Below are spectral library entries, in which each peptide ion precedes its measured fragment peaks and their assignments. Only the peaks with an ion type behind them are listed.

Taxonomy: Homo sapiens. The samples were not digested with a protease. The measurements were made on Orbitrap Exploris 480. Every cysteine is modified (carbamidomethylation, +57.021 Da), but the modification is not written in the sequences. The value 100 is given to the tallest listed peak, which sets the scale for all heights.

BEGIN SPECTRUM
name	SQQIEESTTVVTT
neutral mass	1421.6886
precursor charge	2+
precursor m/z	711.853
|Ion m/z|INTENSITY|Annotation|
|-----|-----|-----|
|221.114|100|y2|
|216.099|46|b2|
|344.158|45|b3|
|203.102|41|y2-H2O|
|1085.515|29|b10-H2O|
|986.448|27|b9-H2O|
|101.071|25|immonium Q|
|102.055|25|y1-H2O|
|120.066|22|y1|
|457.241|21|b4|
|586.287|18|b5|
|715.326|17|b6|
|802.364|14|b7|
|320.182|12|y3|
END SPECTRUM
Reliability: secure